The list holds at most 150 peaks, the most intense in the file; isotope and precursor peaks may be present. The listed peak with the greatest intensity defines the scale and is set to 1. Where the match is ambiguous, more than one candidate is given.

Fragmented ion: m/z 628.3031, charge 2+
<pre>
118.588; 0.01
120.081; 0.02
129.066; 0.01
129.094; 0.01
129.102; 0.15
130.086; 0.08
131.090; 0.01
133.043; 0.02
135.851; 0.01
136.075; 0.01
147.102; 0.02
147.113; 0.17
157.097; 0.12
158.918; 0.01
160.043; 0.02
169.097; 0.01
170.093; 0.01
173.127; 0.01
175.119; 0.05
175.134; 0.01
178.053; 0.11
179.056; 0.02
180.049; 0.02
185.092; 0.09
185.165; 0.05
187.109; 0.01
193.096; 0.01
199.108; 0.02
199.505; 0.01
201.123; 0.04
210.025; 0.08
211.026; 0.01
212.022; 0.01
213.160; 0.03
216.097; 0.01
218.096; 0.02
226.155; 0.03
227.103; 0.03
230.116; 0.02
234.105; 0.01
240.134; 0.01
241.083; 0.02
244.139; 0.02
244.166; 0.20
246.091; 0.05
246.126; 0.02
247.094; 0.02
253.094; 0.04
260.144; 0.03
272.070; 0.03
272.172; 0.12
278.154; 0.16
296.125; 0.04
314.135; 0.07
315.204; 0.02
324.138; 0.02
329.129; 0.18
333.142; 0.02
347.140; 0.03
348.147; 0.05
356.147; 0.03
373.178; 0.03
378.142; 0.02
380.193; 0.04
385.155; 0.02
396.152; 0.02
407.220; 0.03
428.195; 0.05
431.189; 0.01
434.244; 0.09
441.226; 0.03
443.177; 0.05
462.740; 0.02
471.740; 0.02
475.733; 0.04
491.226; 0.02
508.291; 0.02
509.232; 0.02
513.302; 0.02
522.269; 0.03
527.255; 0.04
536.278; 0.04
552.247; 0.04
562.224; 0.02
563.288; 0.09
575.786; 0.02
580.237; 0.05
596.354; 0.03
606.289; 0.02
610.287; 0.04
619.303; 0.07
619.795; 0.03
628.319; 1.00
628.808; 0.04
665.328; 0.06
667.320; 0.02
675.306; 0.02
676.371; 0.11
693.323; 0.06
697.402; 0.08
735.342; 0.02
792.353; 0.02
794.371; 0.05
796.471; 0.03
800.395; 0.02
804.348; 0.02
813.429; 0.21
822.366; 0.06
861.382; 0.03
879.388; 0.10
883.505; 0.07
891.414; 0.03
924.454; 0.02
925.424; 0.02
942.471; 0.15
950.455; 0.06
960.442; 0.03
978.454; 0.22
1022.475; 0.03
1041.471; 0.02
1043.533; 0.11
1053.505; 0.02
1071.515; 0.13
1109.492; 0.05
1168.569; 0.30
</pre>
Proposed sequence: SPEEHLEGVMK (secure)
PTMs: none
Error: +0.2 ppm
Bonds covered: 10 of 10
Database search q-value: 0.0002
Protein's organism: Mus musculus
Observed mass: 1254.592 Da
Marked peaks:
  1168.569 y10
  978.454 b9
  813.429 y7
  147.113 y1
  278.154 y2
  129.102 y1-H2O
  942.471 y8
  1071.515 y9
  157.097 a2
  676.371 y6
  879.388 b8
  563.288 y5
  434.244 y4
  185.092 b2
  130.086 y1-NH3
  619.303 prec-H2O++
  314.135 b3
  665.328 a6
  950.455 a9
  822.366 b7
  693.323 b6
  794.371 a7
  580.237 b5
  443.177 b4
  1109.492 b10
  527.255 y9-H2O++
  296.125 b3-H2O
  380.193 EHL internal
  960.442 b9-H2O
  861.382 b8-H2O
  227.103 PE internal
  260.144 y2-H2O
  356.147 PEE internal
  619.795 prec-NH3++
  407.220 y7++
  396.152 EEH internal
  1053.505 y9-H2O
  924.454 y8-H2O
  199.108 PE-CO internal
  562.224 b5-H2O
  462.740 y8-H2O++
  675.306 b6-H2O
  606.289 PEEHL internal
  575.786 y10-H2O++
  804.348 b7-H2O
  378.142 EEH-H2O internal
  471.740 y8++
  431.189 b8-H2O++
  131.090 y1-NH3 isotope

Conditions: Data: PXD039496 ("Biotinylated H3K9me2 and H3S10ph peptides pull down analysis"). The sample was taken from Mus musculus. Sample conditions: strain: EGFP-SSC cell line; material: spermatogonial stem cell lysate; treatment: H3S10ph peptide bait; time: 48 h differentiation co-culture; extract: biotin-streptavidin peptide pull-down, on-bead digest. Protease: trypsin. For these measurements the instrument was Orbitrap Fusion Lumos. The software merged each recognised isotope cluster into one peak at charge 1.